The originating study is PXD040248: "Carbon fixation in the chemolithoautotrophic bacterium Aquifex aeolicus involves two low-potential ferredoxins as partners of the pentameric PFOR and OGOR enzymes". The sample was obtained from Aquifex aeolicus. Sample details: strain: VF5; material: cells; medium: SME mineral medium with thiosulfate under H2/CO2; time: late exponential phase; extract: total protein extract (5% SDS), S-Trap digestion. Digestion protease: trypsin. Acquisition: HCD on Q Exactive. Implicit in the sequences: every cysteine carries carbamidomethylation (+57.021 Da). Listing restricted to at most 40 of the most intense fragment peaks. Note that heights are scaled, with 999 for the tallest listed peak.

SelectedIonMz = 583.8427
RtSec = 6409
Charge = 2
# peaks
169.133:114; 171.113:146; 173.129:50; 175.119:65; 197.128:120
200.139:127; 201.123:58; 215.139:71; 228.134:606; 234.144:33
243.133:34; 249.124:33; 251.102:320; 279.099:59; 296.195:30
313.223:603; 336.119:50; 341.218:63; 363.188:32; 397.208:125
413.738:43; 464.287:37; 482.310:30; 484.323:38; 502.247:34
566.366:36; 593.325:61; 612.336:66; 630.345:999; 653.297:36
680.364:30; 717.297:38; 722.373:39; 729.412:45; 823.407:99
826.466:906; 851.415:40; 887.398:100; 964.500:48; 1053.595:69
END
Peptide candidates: {"IGGIPVPGIESK": "99%"}
Elemental formula: C53H91N13O16
Calculated monoisotopic mass: 1165.6707 Da
Bond coverage: 8 of 11
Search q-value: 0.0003
Protein: Hydrogenase small subunit (mbhS1, O66894)
Position in protein: 309-320
Organism: Aquifex aeolicus
Precursor neutral mass: 1165.671 Da
Order taken from the database: P7-I9, S11-K12
Annotated peaks:
| m/z | ion |
|---|---|
| 169.133 | int PV-CO |
| 171.113 | b2 |
| 197.128 | int PV |
| 200.139 | a3 |
| 215.139 | int IE-CO |
| 228.134 | b3 |
| 234.144 | y2 |
| 243.133 | int IE |
| 313.223 | a4 |
| 341.218 | b4 |
| 363.188 | y3 |
| 397.208 | int PGIE |
| 413.738 | y8 2+ |
| 464.287 | int PVPGI |
| 593.325 | int PVPGIE |
| 612.336 | y6-H2O |
| 630.345 | y6 |
| 729.412 | y7 |
| 826.466 | y8 |
| 1053.595 | y11 |